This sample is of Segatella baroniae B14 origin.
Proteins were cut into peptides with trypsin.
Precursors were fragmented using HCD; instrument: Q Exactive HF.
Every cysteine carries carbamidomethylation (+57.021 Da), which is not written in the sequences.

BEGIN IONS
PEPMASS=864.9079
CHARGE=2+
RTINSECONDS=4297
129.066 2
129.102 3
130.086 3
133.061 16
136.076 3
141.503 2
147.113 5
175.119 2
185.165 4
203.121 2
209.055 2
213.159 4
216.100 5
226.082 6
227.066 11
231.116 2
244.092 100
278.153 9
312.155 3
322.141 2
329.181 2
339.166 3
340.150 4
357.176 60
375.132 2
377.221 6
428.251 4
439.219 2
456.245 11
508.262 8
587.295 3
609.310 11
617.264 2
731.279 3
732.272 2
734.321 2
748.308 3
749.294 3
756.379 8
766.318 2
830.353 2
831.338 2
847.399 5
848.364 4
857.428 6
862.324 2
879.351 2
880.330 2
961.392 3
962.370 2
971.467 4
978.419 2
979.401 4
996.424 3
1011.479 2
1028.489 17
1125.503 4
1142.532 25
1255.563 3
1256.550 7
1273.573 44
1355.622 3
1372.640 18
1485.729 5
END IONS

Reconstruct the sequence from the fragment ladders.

The precursor, m/z 864.9079 with charge state 2+, has neutral mass 1727.801 Da.

y ladder as read from the C-terminus, with water plus a proton (19.018) as the base:
y1 147.113: +128.095 = K
y2 278.153: +131.040 = M
y3 377.221: +99.068 = V
y4 508.262: +131.041 = M
y5 609.310: +101.048 = T
y6 756.379: +147.069 = F
y7 857.428: +101.049 = T
y8 971.467: +114.039 = N
y9 1028.489: +57.022 = G
y10 1142.532: +114.043 = N
y11 1273.573: +131.041 = M
y12 1372.640: +99.067 = V
y13 1485.729: +113.089 = L/I
Subtracting the last y ion from MH+: 243.08 = maybe D + Q, or E + N; order not shown

b ladder (N-terminus first), start = proton (1.007):
b2 244.092: +243.085 = maybe D + Q, or E + N, or G + W; order not shown
b3 357.176: +113.084 = L/I
b4 456.245: +99.069 = V

These singly charged ions give only part of the sequence: [243.085 Da]LVMNGNTFTMVMK. Any L could be I.

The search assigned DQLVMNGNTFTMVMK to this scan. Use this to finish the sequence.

243.085 = DQ (calculated 243.086)
Peptide mass: 1727.804 Da (calculated).

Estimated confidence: confident
Fragment annotation: [(147.113, "y1"), (278.153, "y2"), (377.221, "y3"), (508.262, "y4"), (609.310, "y5"), (756.379, "y6"), (857.428, "y7"), (971.467, "y8"), (1028.489, "y9"), (1142.532, "y10"), (1273.573, "y11"), (1372.640, "y12"), (1485.729, "y13"), (244.092, "b2"), (357.176, "b3"), (456.245, "b4"), (129.102, "y1-H2O"), (130.086, "y1-NH3"), (1125.503, "y10-NH3"), (1255.563, "y11-H2O"), (1256.550, "y11-NH3"), (1355.622, "y12-NH3"), (226.082, "b2-H2O"), (227.066, "b2-NH3"), (339.166, "b3-H2O"), (340.150, "b3-NH3"), (439.219, "b4-NH3"), (216.100, "a2"), (329.181, "a3"), (428.251, "a4"), (185.165, "int. LV-CO"), (203.121, "int. VM-CO"), (213.159, "int. LV"), (231.116, "int. VM")]